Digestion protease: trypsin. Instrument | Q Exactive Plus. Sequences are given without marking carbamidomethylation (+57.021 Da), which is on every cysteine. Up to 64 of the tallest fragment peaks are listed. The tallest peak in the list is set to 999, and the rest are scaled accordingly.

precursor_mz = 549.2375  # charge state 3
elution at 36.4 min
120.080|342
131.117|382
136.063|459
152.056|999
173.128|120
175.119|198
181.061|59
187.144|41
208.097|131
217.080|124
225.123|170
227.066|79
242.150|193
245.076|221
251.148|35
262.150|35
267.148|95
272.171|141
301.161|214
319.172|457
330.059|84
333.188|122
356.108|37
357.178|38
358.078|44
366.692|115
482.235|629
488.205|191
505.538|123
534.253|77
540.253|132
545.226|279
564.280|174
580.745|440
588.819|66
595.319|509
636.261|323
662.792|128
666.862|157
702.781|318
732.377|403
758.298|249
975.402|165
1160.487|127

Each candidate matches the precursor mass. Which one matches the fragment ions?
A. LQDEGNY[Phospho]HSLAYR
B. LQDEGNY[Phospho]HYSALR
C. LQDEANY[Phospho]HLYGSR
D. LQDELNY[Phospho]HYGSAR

C. Counting the matched b and y ions gives 6 for A, 6 for B, 15 for C and 7 for D.

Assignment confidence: confident, 99%
Interpreted peaks: 175.12 y(1) +R | 262.15 y(2) +S | 319.17 y(3) +G | 482.24 y(4) +Y | 595.32 y(5) +L | 732.38 y(6) +H | 366.69 y(6)^2 | 975.40 y(7) +Y[Phospho] | 488.21 y(7)^2 | 545.23 y(8)^2 +N | 1160.49 y(9) +A | 580.75 y(9)^2 | 702.78 y(11)^2 +DE | 242.15 b(2) +LQ | 357.18 b(3) +D | 301.16 y(3)-18 | 636.26 y(10)-18^2 | 758.30 y(12)-17^2 | 225.12 b(2)-17 | 217.08 DE-28 internal | 227.07 DE-18 internal | 245.08 DE internal | 251.15 HL internal | 358.08 NY[Phospho] internal